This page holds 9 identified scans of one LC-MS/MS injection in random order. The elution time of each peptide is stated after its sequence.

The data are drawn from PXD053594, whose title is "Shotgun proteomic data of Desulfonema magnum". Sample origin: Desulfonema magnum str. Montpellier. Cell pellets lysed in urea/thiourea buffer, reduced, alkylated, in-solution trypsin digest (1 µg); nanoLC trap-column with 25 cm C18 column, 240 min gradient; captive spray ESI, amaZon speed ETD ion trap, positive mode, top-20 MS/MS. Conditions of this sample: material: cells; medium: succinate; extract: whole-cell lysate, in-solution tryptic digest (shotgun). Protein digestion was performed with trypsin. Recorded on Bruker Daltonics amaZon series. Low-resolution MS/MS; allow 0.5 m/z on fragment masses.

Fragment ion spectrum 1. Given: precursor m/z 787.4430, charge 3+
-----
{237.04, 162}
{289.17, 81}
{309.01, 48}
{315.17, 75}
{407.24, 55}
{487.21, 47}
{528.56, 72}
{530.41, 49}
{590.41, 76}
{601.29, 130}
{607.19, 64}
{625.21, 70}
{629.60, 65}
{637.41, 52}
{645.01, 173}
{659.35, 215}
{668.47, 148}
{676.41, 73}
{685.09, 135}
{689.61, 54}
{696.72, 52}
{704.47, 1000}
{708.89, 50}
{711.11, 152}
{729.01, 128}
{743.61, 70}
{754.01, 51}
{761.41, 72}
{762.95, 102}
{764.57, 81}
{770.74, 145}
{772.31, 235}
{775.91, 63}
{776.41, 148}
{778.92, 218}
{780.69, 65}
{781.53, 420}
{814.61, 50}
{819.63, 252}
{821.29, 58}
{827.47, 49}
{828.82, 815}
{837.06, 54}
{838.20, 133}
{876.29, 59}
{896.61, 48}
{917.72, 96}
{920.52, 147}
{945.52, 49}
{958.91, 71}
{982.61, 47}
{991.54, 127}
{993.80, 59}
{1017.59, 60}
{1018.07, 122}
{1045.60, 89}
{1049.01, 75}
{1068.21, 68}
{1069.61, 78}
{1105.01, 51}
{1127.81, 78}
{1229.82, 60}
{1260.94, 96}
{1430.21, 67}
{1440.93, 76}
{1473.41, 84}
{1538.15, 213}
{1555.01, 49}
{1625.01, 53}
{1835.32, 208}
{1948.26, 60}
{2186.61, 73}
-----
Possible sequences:
1. APGTSLYVRPTIIATDPYLGVR (confidence 99%)
Marked peaks: y5-NH3 (590.41); b13-H2O++ (676.41); y6 (704.47); y13++ (708.89); a8 (761.41); precursor-H2O+++ (781.53); y7 (819.63); b16++ (828.82); y16++ (917.72); y8 (920.52); b9 (945.52); b18++ (958.91); y9 (991.54); y18++ (1018.07); y19++ (1068.21); b14 (1440.93)
RT: 124.7 min

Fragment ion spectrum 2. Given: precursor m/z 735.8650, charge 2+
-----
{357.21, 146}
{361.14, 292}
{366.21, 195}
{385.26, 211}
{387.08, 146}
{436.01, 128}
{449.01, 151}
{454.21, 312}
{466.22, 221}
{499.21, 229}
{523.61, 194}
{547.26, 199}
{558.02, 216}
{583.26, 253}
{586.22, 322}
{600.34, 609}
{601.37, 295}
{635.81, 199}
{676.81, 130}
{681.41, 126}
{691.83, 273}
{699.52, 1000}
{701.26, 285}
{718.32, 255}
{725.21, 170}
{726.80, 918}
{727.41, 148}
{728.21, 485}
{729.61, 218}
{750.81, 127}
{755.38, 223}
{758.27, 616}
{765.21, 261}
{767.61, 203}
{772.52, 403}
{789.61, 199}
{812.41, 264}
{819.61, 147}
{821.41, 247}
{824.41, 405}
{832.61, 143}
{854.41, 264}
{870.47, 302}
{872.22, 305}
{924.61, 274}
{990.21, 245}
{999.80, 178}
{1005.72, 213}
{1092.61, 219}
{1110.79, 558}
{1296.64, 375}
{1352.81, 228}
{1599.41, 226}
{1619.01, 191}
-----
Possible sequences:
1. ASIISEGNPLQGER (confidence 99%)
Marked peaks: a4 (357.21); y3 (361.14); b4 (385.26); y8++ (436.01); b5-H2O (454.21); b6-H2O (583.26); y11++ (600.34); y6-H2O (681.41); y6 (699.52); precursor-H2O++ (726.80); b8-NH3 (755.38); b8 (772.52); y8 (870.47); b11-H2O (1092.61); b11 (1110.79); b13 (1296.64)
RT: 80.1 min

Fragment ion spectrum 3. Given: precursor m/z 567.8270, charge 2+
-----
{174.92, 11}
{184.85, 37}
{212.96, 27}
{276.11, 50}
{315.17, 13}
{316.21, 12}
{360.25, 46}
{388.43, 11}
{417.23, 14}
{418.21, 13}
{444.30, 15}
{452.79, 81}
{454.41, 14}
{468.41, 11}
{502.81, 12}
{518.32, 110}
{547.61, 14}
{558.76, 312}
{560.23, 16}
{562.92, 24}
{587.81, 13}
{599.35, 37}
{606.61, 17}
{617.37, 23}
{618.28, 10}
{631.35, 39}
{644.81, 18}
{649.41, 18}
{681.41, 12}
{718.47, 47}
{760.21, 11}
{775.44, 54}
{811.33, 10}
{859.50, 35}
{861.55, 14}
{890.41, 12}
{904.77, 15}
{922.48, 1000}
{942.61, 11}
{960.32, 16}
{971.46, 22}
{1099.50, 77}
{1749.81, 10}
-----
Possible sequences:
1. IVFGSLNQTR (confidence 99%)
Marked peaks: y2 (276.11); b3 (360.25); b4 (417.23); y8-H2O++ (452.79); y4 (518.32); precursor-H2O++ (558.76); b6-H2O (599.35); b6 (617.37); b6 13C (618.28); y5 (631.35); y6 (718.47); y7 (775.44); b8 (859.50); y8 (922.48)
RT: 71.2 min

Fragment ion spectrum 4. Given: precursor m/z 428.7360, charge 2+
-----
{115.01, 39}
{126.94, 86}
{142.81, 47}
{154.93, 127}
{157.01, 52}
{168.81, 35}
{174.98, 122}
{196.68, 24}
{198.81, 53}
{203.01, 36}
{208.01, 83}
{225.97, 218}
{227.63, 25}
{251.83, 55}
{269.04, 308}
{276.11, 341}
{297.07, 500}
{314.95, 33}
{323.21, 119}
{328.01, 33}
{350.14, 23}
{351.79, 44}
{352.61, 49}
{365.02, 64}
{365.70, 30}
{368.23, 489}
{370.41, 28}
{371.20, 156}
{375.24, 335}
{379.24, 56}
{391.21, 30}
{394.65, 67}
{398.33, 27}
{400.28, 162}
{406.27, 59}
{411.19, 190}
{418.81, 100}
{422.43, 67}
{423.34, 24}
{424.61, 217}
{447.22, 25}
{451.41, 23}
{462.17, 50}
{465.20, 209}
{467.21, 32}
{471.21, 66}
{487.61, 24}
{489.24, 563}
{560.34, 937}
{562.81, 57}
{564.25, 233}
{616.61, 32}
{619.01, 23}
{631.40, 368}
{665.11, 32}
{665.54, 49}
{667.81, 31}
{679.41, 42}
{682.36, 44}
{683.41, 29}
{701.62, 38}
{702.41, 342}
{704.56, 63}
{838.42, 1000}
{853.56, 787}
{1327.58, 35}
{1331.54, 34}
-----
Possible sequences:
1. GPAAANVTR (confidence 99%)
Marked peaks: a2 (126.94); b2 (154.93); y1-H2O (157.01); y1 (174.98); b3-H2O (208.01); b3 (225.97); y2 (276.11); b4 (297.07); b5-H2O (350.14); y7++ (351.79); b5 (368.23); y3 (375.24); y8++ (400.28); b6-NH3 (465.20); y4-H2O (471.21); y4 (489.24); y5 (560.34); b7-NH3 (564.25); y6 (631.40); b8 (682.36); y7 (702.41)
RT: 22.5 min

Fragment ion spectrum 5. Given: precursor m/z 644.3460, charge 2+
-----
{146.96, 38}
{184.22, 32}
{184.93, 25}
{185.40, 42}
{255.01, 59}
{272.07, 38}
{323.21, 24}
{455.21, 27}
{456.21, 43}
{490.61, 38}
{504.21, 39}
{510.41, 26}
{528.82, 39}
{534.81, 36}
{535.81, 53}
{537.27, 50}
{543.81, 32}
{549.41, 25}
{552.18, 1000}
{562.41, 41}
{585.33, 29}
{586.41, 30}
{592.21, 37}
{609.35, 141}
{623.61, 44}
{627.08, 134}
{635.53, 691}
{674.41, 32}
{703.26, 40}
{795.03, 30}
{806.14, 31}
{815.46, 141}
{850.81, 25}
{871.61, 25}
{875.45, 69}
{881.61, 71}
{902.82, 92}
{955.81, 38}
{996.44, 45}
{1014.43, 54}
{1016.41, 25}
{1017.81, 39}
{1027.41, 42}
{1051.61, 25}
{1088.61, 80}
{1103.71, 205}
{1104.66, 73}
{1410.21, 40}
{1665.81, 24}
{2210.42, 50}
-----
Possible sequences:
1. AISNSTEFYKK (confidence 99%)
Marked peaks: b2 (185.40); b3 (272.07); b5-H2O (455.21); b5-NH3 (456.21); y9++ (552.18); y4 (585.33); precursor-H2O++ (635.53); b7 (703.26); y6 (815.46); y7 (902.82); b9-NH3 (996.44); y9 (1103.71); y9 13C (1104.66)
RT: 34.6 min

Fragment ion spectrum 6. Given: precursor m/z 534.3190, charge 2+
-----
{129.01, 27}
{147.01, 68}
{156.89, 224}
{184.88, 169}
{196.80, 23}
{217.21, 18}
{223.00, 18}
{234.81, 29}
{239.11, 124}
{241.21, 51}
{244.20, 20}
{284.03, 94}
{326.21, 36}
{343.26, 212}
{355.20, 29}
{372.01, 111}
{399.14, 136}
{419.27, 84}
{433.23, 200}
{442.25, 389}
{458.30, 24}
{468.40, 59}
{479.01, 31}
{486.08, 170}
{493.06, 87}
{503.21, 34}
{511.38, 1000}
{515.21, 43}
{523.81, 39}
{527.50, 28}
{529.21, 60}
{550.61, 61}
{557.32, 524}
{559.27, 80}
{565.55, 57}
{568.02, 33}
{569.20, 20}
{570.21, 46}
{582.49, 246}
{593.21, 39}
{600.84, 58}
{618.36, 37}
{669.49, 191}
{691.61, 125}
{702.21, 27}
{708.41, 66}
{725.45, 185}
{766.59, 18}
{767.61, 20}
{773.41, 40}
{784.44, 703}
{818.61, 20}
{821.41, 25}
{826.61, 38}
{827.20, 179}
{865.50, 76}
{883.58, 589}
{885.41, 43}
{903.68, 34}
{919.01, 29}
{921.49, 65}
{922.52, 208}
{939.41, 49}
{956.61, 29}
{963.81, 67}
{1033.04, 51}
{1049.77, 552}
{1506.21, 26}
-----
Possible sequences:
1. ALVDSAPAPVK (confidence 99%)
Marked peaks: y1-H2O (129.01); y1 (147.01); b2 (184.88); b3 (284.03); y3 (343.26); b4 (399.14); y9-H2O++ (433.23); y9++ (442.25); a5 (458.30); b5-H2O (468.40); b5 (486.08); y5 (511.38); b6 (557.32); y6 (582.49); y7 (669.49); b8 (725.45); y8-H2O (766.59); y8 (784.44); y9-H2O (865.50); y9 (883.58); b10-H2O (903.68); b10 (921.49)
RT: 58.0 min

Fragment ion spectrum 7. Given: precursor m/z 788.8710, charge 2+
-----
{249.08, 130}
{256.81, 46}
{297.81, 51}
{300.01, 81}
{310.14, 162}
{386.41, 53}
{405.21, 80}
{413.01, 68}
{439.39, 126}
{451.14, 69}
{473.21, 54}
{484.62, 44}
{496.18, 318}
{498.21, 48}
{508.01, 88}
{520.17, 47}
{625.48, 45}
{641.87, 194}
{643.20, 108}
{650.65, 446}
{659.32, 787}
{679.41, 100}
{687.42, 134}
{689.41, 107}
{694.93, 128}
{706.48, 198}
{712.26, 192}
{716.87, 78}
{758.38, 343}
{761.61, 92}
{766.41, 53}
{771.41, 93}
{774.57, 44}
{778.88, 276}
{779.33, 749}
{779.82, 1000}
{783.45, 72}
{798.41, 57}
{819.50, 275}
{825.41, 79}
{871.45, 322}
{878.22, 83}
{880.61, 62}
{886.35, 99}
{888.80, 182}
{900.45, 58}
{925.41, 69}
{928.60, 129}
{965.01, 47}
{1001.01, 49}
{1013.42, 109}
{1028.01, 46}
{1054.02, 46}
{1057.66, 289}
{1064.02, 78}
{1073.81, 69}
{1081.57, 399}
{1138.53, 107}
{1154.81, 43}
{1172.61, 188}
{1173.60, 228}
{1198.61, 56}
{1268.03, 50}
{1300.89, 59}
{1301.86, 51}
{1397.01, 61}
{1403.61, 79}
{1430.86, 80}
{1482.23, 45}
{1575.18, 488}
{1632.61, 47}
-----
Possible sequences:
1. YIQDGEIVYGEYK (confidence 99%)
Marked peaks: a2 (249.08); y2 (310.14); b3 (405.21); y3 (439.39); y4 (496.18); b4 (520.17); y11-H2O++ (641.87); y11++ (650.65); y5 (659.32); b6-NH3 (689.41); b6 (706.48); y6 (758.38); precursor-H2O++ (779.82); b7 (819.50); y7 (871.45); b8-H2O (900.45); y9 (1057.66); b9 (1081.57); b10 (1138.53); y10 (1172.61); b12 (1430.86)
RT: 86.2 min

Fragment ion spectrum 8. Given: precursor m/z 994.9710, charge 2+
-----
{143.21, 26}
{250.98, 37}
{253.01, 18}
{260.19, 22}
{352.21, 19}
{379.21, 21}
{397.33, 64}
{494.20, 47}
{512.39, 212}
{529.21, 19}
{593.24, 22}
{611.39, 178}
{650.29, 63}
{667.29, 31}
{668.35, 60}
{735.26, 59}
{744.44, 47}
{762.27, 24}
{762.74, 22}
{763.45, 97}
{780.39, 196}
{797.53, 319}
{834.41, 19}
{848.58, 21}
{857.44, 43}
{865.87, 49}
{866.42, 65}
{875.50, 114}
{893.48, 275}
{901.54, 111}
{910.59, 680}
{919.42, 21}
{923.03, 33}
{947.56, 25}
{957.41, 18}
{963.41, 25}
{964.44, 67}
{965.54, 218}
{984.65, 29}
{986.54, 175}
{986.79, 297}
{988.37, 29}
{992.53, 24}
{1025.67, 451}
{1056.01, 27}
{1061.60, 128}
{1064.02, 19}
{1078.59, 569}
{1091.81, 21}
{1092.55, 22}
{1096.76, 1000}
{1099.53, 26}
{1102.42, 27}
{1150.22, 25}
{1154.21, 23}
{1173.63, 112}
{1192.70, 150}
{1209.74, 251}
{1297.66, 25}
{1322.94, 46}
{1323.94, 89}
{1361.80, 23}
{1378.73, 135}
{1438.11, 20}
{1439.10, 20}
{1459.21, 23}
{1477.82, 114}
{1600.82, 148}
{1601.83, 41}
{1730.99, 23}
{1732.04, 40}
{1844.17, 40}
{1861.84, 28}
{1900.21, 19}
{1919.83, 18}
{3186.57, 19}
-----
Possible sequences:
1. GMAEYDLIADIWVDHLK (confidence 99%)
Marked peaks: y3-H2O (379.21); y3 (397.33); y4-H2O (494.20); y4 (512.39); y5 (611.39); b6-NH3 (650.29); b6 (667.29); b7-H2O (762.27); b7-NH3 (763.45); b7 (780.39); y6 (797.53); b8-H2O (875.50); b8 (893.48); y7 (910.59); b9-NH3 (947.56); b9 (964.44); precursor-NH3++ (986.79); y8 (1025.67); b10-H2O (1061.60); y9-H2O (1078.59); y9 (1096.76); b11 or y10-NH3 (1192.70); y10 (1209.74); y11 (1322.94); b12 (1378.73); b13 (1477.82); y13 (1600.82); y13 13C (1601.83)
RT: 162.4 min

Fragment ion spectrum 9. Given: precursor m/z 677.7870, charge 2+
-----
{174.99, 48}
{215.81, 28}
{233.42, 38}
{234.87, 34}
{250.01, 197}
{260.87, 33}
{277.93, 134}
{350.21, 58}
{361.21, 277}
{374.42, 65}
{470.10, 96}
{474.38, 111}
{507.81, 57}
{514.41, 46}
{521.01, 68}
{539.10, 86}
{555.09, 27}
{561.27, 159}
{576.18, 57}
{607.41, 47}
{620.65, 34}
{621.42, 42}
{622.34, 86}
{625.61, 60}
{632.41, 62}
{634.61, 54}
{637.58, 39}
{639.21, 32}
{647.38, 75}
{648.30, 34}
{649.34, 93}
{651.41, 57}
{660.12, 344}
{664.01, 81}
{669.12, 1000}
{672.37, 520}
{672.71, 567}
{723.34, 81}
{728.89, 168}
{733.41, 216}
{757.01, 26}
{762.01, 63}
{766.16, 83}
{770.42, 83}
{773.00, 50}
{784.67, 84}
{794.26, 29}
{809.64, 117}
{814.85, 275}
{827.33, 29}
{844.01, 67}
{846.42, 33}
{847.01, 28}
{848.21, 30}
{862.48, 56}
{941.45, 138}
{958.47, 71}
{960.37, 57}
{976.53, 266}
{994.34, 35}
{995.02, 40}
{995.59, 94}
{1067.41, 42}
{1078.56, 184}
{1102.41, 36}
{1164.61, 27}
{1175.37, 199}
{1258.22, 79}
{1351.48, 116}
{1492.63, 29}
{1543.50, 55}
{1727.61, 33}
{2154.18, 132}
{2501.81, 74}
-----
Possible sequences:
1. NYTNEGDSIWR (confidence 99%)
Marked peaks: y2 or b3-H2O (361.21); y3 (474.38); y9++ (539.10); y4 (561.27); b5 (622.34); a6 (651.41); precursor-H2O++ (669.12); y6 (733.41); b7 (794.26); y7 (862.48); y8-H2O (958.47); y8 (976.53); b9 (994.34)
RT: 69.7 min